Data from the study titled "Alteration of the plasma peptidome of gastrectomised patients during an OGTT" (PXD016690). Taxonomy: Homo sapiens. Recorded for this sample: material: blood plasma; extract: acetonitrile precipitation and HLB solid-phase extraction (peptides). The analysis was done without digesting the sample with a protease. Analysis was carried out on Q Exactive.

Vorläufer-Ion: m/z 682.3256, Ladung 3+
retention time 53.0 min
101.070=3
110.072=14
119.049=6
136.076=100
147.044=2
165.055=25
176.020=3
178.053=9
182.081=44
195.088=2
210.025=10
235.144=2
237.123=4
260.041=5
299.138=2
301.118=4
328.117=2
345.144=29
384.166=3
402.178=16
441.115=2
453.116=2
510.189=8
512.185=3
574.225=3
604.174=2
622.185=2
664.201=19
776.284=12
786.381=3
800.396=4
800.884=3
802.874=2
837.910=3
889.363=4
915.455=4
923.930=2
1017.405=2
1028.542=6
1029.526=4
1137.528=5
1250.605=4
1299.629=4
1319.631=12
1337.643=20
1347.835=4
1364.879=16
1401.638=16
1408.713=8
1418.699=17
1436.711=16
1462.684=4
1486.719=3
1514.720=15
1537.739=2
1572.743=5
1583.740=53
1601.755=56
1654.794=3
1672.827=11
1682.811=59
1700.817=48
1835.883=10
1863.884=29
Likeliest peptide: TYHGDSDLQLDRISVYY
Assignment confidence: 99%
Share of listed intensity explained: 69%
Backbone bonds with an ion: 11 of 16
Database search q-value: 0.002
Protein: Tubulin beta chain (TUBB, P07437)
Taxon: Homo sapiens
Order taken from the database: T1-H3, G4-D5, S6-D7, D11-R12
Assigned peaks: 101.070 is imm. Q | 110.072 is imm. H | 136.076 is imm. Y | 182.081 is y1 | 195.088 is int HG | 237.123 is a2 | 345.144 is y2 | 384.166 is b3-H2O | 402.178 is b3 | 574.225 is b5 | 776.284 is b7 | 889.363 is b8 | 915.455 is y7 | 923.930 is b16-NH3^2 | 1028.542 is y8 | 1401.638 is b12 | 1486.719 is a13 | 1514.720 is b13 | 1583.740 is b14-H2O | 1601.755 is b14 | 1672.827 is a15 | 1682.811 is b15-H2O | 1700.817 is b15 | 1835.883 is a16 | 1863.884 is b16